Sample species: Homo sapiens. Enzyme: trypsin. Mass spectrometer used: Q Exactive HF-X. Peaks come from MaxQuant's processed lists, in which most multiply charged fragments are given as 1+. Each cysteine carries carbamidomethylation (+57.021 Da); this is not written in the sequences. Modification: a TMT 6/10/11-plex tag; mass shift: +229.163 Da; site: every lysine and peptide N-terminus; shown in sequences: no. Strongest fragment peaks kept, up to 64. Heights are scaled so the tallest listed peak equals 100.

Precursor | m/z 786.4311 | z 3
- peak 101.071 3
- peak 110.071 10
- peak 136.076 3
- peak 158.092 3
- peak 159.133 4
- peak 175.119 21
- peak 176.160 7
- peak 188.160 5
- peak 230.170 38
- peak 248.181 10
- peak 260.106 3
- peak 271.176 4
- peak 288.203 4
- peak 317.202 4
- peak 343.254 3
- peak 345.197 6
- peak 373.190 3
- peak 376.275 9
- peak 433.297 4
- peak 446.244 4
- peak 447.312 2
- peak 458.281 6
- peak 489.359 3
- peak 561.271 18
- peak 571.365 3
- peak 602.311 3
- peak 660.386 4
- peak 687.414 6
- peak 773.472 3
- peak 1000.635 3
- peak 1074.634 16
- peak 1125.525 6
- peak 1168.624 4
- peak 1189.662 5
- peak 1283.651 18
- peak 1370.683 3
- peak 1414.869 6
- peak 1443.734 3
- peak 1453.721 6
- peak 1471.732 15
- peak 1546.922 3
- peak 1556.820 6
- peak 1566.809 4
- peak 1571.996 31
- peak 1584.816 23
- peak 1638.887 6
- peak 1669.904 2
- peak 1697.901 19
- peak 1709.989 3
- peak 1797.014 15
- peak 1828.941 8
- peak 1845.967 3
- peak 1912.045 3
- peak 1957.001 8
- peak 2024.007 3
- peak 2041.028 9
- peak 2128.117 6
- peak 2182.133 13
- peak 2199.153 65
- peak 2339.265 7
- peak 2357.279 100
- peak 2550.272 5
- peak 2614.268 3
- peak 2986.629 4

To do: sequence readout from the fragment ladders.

At charge 3+, a precursor m/z of 786.4311 gives a neutral mass of 2356.271 Da.

Reading the y ions from the C-terminus, with water plus a proton (19.018) as the start:
y1 175.119: +156.101 = R
y2 288.203: +113.084 = L/I
y? 660.386: +372.183 = an unassigned stretch
y? 773.472: +113.086 = L/I
y? 1074.634: +301.162 = an unassigned stretch
y? 1189.662: +115.028 = D
y? 1546.922: +357.260 = K(+229.16)
y? 1709.989: +163.067 = Y
y? 1797.014: +87.025 = S
y? 1912.045: +115.031 = D
From the last y ion to the whole peptide (MH+): 445.23 = a gap that fits D + T, or E + S, after taking off the terminal +229.16 (order open)

b ladder (N-terminus first), start = proton (1.007):
b1 317.202: +316.195 = S with the terminal +229.16
b2 446.244: +129.042 = E
b3 561.271: +115.027 = D
b? 1168.624: +607.353 = an unassigned stretch
b? 1283.651: +115.027 = D
b? 1370.683: +87.032 = S
b? 1471.732: +101.049 = T
b? 1584.816: +113.084 = L/I
b? 1697.901: +113.085 = L/I
b? 1828.941: +131.040 = M
b? 1957.001: +128.060 = Q
Remaining mass between the last b ion and MH+ - H2O: 382.27 = an unassigned stretch

The complement of y 288.203 lies 113.08 from b 1957.001: L/I

matched_peptide = SEDSYKDSTLIMQLLR; calculated_mass = 2356.271 Da. The mass differences alone cannot distinguish L from I.

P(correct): 99%
Assigned peaks: 2357.279 (precursor), 230.170 (tag ion), 1584.816 (b10), 175.119 (y1), 1697.901 (b11), 561.271 (b3), 1283.651 (b7), 1074.634 (y9), 1797.014 (y13), 1471.732 (b9), 1828.941 (b12), 1957.001 (b13), 1556.820 (a10), 1453.721 (b9-H2O), 1189.662 (y10), 271.176 (y2-NH3), 288.203 (y2), 660.386 (y5), 317.202 (b1), 1566.809 (b10-H2O), 446.244 (b2), 1168.624 (b6), 1443.734 (a9), 1370.683 (b8), 1709.989 (y12), 373.190 (IMQ internal), 1546.922 (y11), 773.472 (y6), 136.076 (imm(Y)), 101.071 (imm(Q)), 158.092 (y1-NH3), 1912.045 (y14), 1669.904 (a11)